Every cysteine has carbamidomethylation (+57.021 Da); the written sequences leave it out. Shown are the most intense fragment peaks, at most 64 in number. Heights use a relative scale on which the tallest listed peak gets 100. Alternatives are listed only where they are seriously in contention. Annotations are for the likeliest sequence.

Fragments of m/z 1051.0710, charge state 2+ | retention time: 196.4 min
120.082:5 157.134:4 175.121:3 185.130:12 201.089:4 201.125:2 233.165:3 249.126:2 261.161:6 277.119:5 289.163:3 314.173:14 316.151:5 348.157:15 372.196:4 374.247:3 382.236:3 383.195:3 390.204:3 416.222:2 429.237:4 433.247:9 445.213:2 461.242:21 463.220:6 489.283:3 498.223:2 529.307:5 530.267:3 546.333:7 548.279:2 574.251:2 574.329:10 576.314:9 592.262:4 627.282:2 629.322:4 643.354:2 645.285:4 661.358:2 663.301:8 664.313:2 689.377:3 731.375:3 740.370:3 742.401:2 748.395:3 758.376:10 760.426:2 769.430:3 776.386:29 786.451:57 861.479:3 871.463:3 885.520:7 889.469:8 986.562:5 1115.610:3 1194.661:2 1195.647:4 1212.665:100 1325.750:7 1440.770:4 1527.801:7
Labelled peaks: 175.121 -> y1 +R | 289.163 -> y2 +N | 489.283 -> y4 +TV | 576.314 -> y5 +S | 786.451 -> y7 +PL | 885.520 -> y8 +V | 986.562 -> y9 +T | 1115.610 -> y10 +E | 1212.665 -> y11 +P | 1325.750 -> y12 +I | 1440.770 -> y13 +D | 1527.801 -> y14 +S | 185.130 -> b2 +IA | 314.173 -> b3 +Q[+0.9840] | 461.242 -> b4 +F | 574.329 -> b5 +L | 661.358 -> b6 +S | 776.386 -> b7 +D | 889.469 -> b8 +I | 769.430 -> y7-NH3 | 1194.661 -> y11-H2O | 1195.647 -> y11-NH3 | 643.354 -> b6-H2O | 758.376 -> b7-H2O | 871.463 -> b8-H2O | 157.134 -> a2 | 433.247 -> a4 | 546.333 -> a5 | 748.395 -> a7 | 861.479 -> a8 | 201.089 -> int. AQ[+0.9840] | 201.125 -> int. LS | 233.165 -> int. FL-CO | 249.126 -> int. Q[+0.9840]F-CO | 261.161 -> int. FL | 277.119 -> int. Q[+0.9840]F | 316.151 -> int. LSD | 348.157 -> int. AQ[+0.9840]F | 390.204 -> int. Q[+0.9840]FL | 429.237 -> int. LSDI | 463.220 -> int. FLSD | 120.082 -> F immonium
Matches:
1. IAQ[+0.9840]FLSDIPETVPLSTVNR (secure, 99%)
Modified residues: deamidation on Q3 | Formula: C94H153N23O31 | Explained intensity: 86% | Protein: 3-ketoacyl-CoA thiolase, peroxisomal (ACAA1, P09110) | Location: 103-121 | Taxon: Homo sapiens

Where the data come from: Sample organism: Homo sapiens. Sample conditions: method: Q Exactive, LC-MS/MS. Proteins were subjected to digestion with trypsin. Precursor fragmentation: HCD.